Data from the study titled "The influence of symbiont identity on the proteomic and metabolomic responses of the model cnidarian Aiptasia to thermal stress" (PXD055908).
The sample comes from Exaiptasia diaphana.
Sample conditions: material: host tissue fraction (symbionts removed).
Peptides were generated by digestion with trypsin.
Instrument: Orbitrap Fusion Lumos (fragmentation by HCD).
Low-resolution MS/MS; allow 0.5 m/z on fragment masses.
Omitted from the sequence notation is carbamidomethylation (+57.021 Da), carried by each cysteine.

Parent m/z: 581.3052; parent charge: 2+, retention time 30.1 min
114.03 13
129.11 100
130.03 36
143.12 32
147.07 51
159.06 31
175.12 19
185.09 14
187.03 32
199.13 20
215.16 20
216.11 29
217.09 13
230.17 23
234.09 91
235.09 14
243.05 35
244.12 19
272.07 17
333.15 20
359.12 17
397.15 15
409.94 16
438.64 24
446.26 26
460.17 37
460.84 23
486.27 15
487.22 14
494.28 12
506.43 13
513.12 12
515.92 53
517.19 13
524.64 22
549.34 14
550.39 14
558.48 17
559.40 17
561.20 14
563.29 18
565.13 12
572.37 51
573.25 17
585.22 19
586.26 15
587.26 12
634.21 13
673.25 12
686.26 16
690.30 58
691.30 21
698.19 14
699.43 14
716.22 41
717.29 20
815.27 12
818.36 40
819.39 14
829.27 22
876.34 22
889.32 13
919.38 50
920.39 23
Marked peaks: {"147.07": "y1 +K", "234.09": "y2 +S", "333.15": "y3 +V", "446.26": "y4 +L", "561.20": "y5 +D", "690.30": "y6 +E", "818.36": "y7 +K", "919.38": "y8 +T", "460.17": "y8^2", "114.03": "b1 +[Acetyl]-A", "243.05": "b2 +E", "716.22": "b6", "829.27": "b7 +L", "129.11": "y1-H2O", "216.11": "y2-H2O", "673.25": "y6-NH3", "698.19": "b6-H2O", "572.37": "p-H2O^2", "691.30": "y6 13C", "717.29": "b6 13C", "819.39": "y7 13C", "920.39": "y8 13C"}
Best candidate: [Acetyl]-AETKEDLVSK [secure, 99%]
Modifications: acetylation on the N-terminus
Formula: C49H84N12O20
Monoisotopic mass: 1160.5925 Da
Cleavages seen: 9 of 9
Precursor neutral mass: 1160.596 Da
Order taken from the database: none